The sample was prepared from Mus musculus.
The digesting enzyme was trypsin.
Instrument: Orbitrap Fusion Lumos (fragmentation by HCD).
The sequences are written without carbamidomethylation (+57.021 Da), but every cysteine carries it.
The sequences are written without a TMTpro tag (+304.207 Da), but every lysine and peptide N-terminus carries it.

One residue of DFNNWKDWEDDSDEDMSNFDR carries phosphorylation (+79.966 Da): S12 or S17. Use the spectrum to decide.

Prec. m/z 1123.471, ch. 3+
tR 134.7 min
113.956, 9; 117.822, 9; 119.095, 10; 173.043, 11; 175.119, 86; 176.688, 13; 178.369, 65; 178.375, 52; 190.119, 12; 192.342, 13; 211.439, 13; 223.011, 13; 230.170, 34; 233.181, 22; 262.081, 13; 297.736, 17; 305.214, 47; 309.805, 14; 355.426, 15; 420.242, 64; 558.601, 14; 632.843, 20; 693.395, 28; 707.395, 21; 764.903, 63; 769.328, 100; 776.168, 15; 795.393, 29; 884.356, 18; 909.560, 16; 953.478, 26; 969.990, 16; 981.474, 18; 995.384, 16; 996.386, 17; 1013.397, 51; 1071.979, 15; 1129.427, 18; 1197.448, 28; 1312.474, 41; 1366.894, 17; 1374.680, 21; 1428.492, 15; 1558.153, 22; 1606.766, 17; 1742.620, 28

The fragment evidence, y6 at 769.328, y7 at 884.356 and y8 at 1013.397, agrees with S12 but not with S17. S12 bears the modification, and the peptide is DFNNWKDWEDDS[Phospho]DEDMSNFDR.

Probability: 99%
Matched peaks: 175.119 y1 | 305.214 whole tag | 420.242 b1 | 707.395 b6^2 | 764.903 b7^2 | 769.328 y6 | 795.393 b4 | 884.356 y7 | 953.478 a5 | 981.474 b5 | 995.384 y8-H2O | 996.386 y8-H2O iso1 | 1013.397 y8 | 1197.448 y10-H3PO4 | 1312.474 y11-H3PO4 | 1742.620 y14-H3PO4